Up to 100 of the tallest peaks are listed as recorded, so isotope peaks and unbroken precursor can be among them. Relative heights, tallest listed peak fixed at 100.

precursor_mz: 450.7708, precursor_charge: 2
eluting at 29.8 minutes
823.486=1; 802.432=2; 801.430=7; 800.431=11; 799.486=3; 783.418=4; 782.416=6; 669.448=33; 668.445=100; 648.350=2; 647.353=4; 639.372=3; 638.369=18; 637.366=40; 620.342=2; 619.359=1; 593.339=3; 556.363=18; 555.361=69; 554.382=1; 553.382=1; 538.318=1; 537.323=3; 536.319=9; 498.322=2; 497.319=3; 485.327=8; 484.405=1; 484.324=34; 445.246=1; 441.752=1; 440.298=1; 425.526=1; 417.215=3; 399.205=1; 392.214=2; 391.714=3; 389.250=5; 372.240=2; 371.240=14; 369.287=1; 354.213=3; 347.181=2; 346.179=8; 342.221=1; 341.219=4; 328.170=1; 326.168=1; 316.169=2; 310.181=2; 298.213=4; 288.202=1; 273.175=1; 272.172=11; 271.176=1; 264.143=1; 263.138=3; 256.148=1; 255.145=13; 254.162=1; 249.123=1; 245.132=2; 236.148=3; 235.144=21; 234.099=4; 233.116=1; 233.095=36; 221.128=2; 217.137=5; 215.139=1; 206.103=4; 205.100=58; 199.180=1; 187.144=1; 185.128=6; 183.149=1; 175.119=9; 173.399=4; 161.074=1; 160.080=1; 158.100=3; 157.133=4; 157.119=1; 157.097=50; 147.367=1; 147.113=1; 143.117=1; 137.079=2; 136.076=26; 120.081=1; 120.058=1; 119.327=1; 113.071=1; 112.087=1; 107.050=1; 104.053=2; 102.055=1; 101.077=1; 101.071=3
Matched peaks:
* 175.119 = y1+ +R
* 272.172 = y2+ +P
* 371.240 = y3+ +V
* 484.324 = y4+ +I
* 555.361 = y5+ +A
* 668.445 = y6+ +L
* 799.486 = y7+ +M
* 233.095 = b2+ +TM
* 346.179 = b3+ +L
* 417.215 = b4+ +A
* 254.162 = y2-H2O+
* 255.145 = y2-NH3+
* 354.213 = y3-NH3+
* 328.170 = b3-H2O+
* 399.205 = b4-H2O+
* 205.100 = a2+
* 157.133 = int LA-CO
* 185.128 = int LA
* 217.137 = int ML-CO
* 245.132 = int ML
* 298.213 = int LAI
* 316.169 = int MLA
* 104.053 = immonium M
* 112.087 = immonium R-NH3
* 206.103 = a2+ M+1
* 234.099 = b2+ M+1
* 256.148 = y2-NH3+ M+1
* 273.175 = y2+ M+1
* 347.181 = b3+ M+1
* 485.327 = y4+ M+1
* 556.363 = y5+ M+1
* 669.448 = y6+ M+1
Rank 1: TMLAIVPR
Match confidence: 0.99
Mods: none
Formula: C40H73N11O10S
Theoretical neutral mass: 899.5263 Da
Precursor error: +0.9 ppm
Matched intensity: 62%
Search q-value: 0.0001
Protein match: Prephenate dehydratase (pheA2, A0A0D8FSG1)
Organism: Ferrimicrobium acidiphilum
Order not fixed by the main ion series: none
Probable co-eluting peptide: VYTFTIR, 2+, precursor 450.25. Ions: b2+ 263.138, y2+ 288.202, y3+ 389.250, y4+ 536.319, y5+ 637.366, y6+ 800.431

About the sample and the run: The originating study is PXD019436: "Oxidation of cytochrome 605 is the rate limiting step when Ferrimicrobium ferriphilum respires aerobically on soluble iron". Organism: Ferrimicrobium acidiphilum DSM 19497. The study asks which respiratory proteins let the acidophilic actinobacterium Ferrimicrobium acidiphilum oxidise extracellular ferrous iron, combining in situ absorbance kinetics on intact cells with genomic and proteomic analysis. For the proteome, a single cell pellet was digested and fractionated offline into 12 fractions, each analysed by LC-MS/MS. Recorded for this sample: run type: fraction series; strain: DSM 19497; material: cells; fraction: basic reverse phase fraction 11. enzyme=trypsin. Data were collected with HCD fragmentation on Orbitrap Fusion.